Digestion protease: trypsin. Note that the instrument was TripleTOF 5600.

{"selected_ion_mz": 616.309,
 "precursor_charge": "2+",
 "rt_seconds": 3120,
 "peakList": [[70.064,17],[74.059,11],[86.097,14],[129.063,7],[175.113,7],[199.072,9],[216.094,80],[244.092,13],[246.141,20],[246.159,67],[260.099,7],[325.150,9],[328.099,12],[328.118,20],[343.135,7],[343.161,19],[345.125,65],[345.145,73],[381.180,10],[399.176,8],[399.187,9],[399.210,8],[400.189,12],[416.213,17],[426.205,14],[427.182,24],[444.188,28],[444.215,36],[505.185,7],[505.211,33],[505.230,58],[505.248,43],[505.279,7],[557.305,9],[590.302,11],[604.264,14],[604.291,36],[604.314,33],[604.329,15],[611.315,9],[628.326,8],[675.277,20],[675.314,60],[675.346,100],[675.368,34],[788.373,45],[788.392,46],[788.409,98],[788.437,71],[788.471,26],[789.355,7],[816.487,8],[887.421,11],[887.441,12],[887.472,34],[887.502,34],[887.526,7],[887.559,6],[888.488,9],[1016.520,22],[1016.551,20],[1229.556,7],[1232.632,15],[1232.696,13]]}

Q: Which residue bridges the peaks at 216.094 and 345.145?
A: Measured gap 129.051 versus residue mass 129.043: a match to glutamate (E).

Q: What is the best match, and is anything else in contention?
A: TNEVIAVGSDAR (confident, 99%)

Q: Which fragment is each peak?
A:
y7	675.346
b2	216.094
b3	345.145
y8	788.437
y2	246.159
y5	505.230
b4	444.215
y9	887.502
y6	604.314
b4-NH3	427.182
b3-NH3	328.118
y10	1016.551
internal-NEV	343.161
a4	416.213
b4-H2O	426.205
immonium L/I	86.097
internal-NE	244.092
a1	74.059
b5	557.305
b2-NH3	199.072
b6-NH3	611.315
internal-NEV-H2O	325.150
b6	628.326

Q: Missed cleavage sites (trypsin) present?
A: Zero missed sites.

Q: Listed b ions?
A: b2, b3, b4, b5 and b6.

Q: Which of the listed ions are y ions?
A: y2, y5, y6, y7, y8, y9 and y10.

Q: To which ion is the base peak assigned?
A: m/z 675.346: y7, the last 7 residues (AVGSDAR), charge 1+.